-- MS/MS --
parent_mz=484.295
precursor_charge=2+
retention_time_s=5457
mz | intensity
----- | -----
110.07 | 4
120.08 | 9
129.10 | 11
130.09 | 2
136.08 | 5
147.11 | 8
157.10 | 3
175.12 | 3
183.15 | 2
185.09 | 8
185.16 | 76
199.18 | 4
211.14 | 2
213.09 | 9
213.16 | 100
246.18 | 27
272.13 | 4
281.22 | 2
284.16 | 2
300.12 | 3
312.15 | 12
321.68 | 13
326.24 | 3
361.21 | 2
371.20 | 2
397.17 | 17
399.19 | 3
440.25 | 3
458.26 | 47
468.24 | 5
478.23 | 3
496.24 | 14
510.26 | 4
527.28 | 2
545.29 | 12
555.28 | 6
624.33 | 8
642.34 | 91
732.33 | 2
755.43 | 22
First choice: VLIPSPDVK (firm)
Calculated monoisotopic mass: 966.5750 Da | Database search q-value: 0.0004 | Measured neutral mass: 966.575 Da | Order not shown by the fragments: V1-L2
Assigned peaks: y1-H2O at 129.10, y1-NH3 at 130.09, y1 at 147.11, int PS-CO at 157.10, int IP-CO at 183.15, int PS at 185.09, a2 at 185.16, int IP at 211.14, int PD at 213.09, b2 at 213.16, y2 at 246.18, int SPD at 300.12, int PDV at 312.15, y6^2+ at 321.68, b3 at 326.24, y3 at 361.21, int PSPD at 397.17, int SPDV at 399.19, y4-H2O at 440.25, y4 at 458.26, int PSPDV at 496.24, y5-H2O at 527.28, y5 at 545.29, y6-H2O at 624.33, y6 at 642.34, y7 at 755.43

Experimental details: The sample: organism: microbial mat metagenome (Epsilon- and Gammaproteobacteria); material: filamentous microbial biofilm; setting: shallow-water marine gas vent, about 3 m depth; extract: total protein, Laemmli buffer and urea, in-gel trypsin digest; method: label-free nanoLC-MS/MS, C18, Q Exactive HF, data-dependent acquisition. Digestion: trypsin.